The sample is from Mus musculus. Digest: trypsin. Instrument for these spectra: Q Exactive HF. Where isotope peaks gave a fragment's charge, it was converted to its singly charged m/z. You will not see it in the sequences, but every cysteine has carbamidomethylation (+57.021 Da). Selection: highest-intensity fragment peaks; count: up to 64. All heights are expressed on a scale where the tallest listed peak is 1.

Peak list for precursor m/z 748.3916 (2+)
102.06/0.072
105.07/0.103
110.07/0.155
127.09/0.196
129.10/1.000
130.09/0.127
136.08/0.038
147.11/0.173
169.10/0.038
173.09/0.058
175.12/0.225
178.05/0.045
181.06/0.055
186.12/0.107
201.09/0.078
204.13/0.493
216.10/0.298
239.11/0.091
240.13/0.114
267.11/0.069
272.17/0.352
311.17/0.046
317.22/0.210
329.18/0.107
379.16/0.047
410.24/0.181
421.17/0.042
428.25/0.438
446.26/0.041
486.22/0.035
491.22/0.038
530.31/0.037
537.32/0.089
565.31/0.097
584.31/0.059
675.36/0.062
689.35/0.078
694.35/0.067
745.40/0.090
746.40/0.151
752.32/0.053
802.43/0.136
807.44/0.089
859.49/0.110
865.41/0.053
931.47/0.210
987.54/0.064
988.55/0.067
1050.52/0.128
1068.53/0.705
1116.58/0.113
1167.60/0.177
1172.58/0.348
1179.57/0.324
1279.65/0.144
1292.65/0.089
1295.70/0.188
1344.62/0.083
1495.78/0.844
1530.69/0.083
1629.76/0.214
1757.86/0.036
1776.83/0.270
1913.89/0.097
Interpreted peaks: 147.11 is y1; 204.13 is y2; 317.22 is y3; 446.26 is y4; 689.35 is y6; 802.43 is y7; 931.47 is y8; 1068.53 is y9; 1167.60 is y10; 584.31 is y10^2; 1295.70 is y11; 201.09 is b2; 329.18 is b3; 428.25 is b4; 565.31 is b5; 694.35 is b6; 807.44 is b7; 1050.52 is b9; 1179.57 is b10; 1292.65 is b11; 129.10 is y1-18; 130.09 is y1-17; 186.12 is y2-18; 311.17 is b3-18; 410.24 is b4-18; 173.09 is a2; 537.32 is a5; 1495.78 is precursor; 239.11 is int. HE-28; 267.11 is int. HE; 486.22 is int. ELNE; 102.06 is imm(E); 110.07 is imm(H)
ID: AEKVHELNEEIGK
Match probability: 99%
Elemental formula: C64H106N18O23 | Theoretical neutral mass: 1494.7678 Da | Matched intensity: 65% | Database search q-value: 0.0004 | Organism: Mus musculus | Observed mass: 1494.769 Da | Residues whose order the peaks leave open: A1-E2, N8-E9